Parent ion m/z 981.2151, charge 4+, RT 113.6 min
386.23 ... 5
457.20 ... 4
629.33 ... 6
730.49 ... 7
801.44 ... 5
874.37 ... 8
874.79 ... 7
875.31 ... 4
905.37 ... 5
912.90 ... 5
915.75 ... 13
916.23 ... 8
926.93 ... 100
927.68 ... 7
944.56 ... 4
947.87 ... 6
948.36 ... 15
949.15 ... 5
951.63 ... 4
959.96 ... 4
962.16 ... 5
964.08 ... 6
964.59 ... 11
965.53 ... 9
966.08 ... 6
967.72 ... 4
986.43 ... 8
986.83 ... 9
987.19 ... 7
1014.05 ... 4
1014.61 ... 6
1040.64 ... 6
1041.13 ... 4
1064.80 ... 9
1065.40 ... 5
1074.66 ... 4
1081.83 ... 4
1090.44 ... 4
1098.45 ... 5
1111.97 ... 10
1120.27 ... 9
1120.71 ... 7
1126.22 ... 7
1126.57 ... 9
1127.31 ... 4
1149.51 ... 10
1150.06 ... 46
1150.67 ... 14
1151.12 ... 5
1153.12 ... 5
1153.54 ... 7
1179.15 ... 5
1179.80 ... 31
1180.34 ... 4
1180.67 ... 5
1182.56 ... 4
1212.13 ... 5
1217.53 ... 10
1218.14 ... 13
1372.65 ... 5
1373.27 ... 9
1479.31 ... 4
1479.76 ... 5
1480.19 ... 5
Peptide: [+304.2071]-MVFYIEAC[+57.0215]ESGSMMN[+0.9840]HLPDNINVYATTAANPR [unlikely, 25%]; alternatively [+304.2071]-MVFYIEAC[+57.0215]ESGSMMNHLPDNINVYATTAANPR at M+1 [unlikely, 20%]; alternatively [+304.2071]-MVFYIEAC[+57.0215]ESGSMMNHLPDN[+0.9840]INVYATTAANPR [unlikely, 15%]; alternatively [+304.2071]-MVFYIEAC[+57.0215]ESGSMMNHLPDNIN[+0.9840]VYATTAANPR [unlikely, 15%]
Observed mass: 3920.831 Da
Peak labels, assuming the first: y3 at 386.23, y4 at 457.20, y6 at 629.33, y7 at 730.49, y8 at 801.44, y9 at 964.59, y9 iso1 at 965.53, b17²⁺ at 1153.54, b21²⁺ at 1373.27, b23²⁺ at 1479.76

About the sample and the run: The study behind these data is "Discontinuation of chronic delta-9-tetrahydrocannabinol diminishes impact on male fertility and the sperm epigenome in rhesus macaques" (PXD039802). Organism: Macaca mulatta. Experimental condition: run type: fraction series; material: seminal fluid; mixed conditions: pre-THC, moderate THC, heavy THC and post-discontinuation samples plus pooled reference. The proteins had been digested by trypsin. The data come from Orbitrap Fusion. Fragments were measured at unit resolution, so match them within 0.5 m/z.